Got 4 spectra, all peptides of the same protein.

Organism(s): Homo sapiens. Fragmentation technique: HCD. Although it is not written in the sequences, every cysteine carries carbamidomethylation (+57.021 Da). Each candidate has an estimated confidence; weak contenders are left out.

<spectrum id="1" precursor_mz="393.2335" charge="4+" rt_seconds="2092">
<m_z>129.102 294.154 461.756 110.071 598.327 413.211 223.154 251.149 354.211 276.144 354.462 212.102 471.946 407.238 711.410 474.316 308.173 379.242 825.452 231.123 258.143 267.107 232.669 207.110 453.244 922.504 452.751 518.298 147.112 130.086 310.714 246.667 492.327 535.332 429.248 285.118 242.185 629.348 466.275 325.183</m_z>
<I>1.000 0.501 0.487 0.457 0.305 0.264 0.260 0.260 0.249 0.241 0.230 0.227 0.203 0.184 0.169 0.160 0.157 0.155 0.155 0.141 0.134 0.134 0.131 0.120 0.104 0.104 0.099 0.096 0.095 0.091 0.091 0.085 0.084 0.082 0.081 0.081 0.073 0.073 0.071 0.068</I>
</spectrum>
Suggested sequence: GVHIKLPNLGKHEK
Estimated probability: 0.99
Peak labels: 147.11 is y1 +K, 413.21 is y3 +HE, 207.11 is y3^2, 598.33 is y5 +GK, 711.41 is y6 +L, 825.45 is y7 +N, 922.50 is y8 +P, 461.76 is y8^2, 308.17 is y8^3, 518.30 is y9^2 +L, 471.95 is y12^3 +HIK, 354.21 is y12^4, 294.15 is b3 +GVH, 407.24 is b4 +I, 535.33 is b5 +K, 130.09 is y1-17, 258.14 is y2-18, 452.75 is y8-18^2, 453.24 is y8-17^2, 276.14 is b3-18, 129.10 is a2, 379.24 is a4, 212.10 is int PN, 223.15 is int HI-28, 242.19 is int IK, 251.15 is int HI, 267.11 is int HE, 325.18 is int LPN, 492.33 is int HIKL, 110.07 is imm(H), 354.46 is y12^4 iso1

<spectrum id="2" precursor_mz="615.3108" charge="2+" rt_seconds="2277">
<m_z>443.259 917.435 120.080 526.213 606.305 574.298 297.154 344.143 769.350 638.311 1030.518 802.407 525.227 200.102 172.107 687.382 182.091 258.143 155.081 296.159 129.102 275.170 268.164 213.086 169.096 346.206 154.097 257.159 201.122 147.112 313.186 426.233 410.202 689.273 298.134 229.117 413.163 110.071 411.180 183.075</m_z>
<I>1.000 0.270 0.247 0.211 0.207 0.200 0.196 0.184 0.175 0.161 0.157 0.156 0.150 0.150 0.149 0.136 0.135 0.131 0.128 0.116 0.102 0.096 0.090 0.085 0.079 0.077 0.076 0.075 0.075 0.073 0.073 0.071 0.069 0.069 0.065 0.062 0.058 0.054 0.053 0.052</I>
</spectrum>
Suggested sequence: QAIDDLMPAQK
Estimated probability: 0.99
Peak labels: 147.11 is y1 +K, 275.17 is y2 +Q, 346.21 is y3 +A, 443.26 is y4 +P, 574.30 is y5 +M, 687.38 is y6 +L, 802.41 is y7 +D, 917.44 is y8 +D, 1030.52 is y9 +I, 200.10 is b2 +QA, 313.19 is b3 +I, 129.10 is y1-18, 257.16 is y2-18, 258.14 is y2-17, 426.23 is y4-17, 182.09 is b2-18, 183.08 is b2-17, 296.16 is b3-17, 410.20 is b4-18, 525.23 is b5-18, 526.21 is b5-17, 638.31 is b6-18, 769.35 is b7-18, 172.11 is a2, 606.31 is p-18^2, 169.10 is int PA, 201.12 is int ID-28, 229.12 is int ID, 297.15 is int PAQ, 344.14 is int IDD

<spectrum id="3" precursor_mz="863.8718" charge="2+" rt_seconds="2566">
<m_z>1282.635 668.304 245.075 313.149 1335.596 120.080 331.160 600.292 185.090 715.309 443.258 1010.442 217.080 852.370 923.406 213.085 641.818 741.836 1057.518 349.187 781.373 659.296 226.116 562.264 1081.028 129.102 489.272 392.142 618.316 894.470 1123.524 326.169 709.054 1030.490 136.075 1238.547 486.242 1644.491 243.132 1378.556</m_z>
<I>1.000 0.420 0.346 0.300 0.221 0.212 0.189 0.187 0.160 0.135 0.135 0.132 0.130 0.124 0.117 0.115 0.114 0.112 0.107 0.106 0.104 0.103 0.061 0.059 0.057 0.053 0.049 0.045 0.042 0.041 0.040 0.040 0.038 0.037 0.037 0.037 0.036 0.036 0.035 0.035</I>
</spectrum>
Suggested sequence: DEFPDLSAHN[+0.9840]NHMAK
Estimated probability: 0.90
Could also be: DEFPDLSAHNN[+0.9840]HMAK, probability 0.10
Peak labels (best match): 349.19 is y3 +MAK, 486.24 is y4 +H, 600.29 is y5 +N, 715.31 is y6 +N[+0.9840], 852.37 is y7 +H, 923.41 is y8 +A, 1010.44 is y9 +S, 1123.52 is y10 +L, 562.26 is y10^2, 1238.55 is y11 +D, 1335.60 is y12 +P, 668.30 is y12^2, 741.84 is y13^2 +F, 245.08 is b2 +DE, 392.14 is b3 +F, 1378.56 is b12, 129.10 is y1-18, 659.30 is y12-18^2, 217.08 is a2, 185.09 is int PD-28, 213.09 is int PD, 326.17 is int PDL, 120.08 is imm(F)

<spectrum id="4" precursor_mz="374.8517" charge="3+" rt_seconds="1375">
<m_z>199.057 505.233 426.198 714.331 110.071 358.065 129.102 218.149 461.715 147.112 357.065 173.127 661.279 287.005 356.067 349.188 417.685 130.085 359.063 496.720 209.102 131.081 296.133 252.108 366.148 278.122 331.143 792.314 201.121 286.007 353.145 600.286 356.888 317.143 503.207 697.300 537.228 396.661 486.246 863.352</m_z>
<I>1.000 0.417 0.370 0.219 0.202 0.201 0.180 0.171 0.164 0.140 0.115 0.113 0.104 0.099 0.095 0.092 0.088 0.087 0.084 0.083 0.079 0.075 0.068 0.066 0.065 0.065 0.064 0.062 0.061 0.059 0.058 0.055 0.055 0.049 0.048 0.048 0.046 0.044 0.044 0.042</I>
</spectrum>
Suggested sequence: LSAHNNHMAK
Estimated probability: 0.99
Peak labels: 147.11 is y1 +K, 218.15 is y2 +A, 349.19 is y3 +M, 486.25 is y4 +H, 600.29 is y5 +N, 714.33 is y6 +N, 426.20 is y7^2 +H, 461.72 is y8^2 +A, 505.23 is y9^2 +S, 201.12 is b2 +LS, 129.10 is y1-18, 130.09 is y1-17, 697.30 is y6-17, 417.69 is y7-17^2, 496.72 is y9-17^2, 173.13 is a2, 209.10 is int AH, 252.11 is int HN, 278.12 is int SAH-18, 296.13 is int SAH, 366.15 is int HNN, 503.21 is int HNNH, 110.07 is imm(H)

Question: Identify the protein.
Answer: Creatine kinase B-type (CKB, P12277).

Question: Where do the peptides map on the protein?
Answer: DEFPDLSAHNNHMAK (18-32), LSAHNNHMAK (23-32), GVHIKLPNLGKHEK (294-307), QAIDDLMPAQK (371-381).

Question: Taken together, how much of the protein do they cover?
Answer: 40 of 381 residues (10%).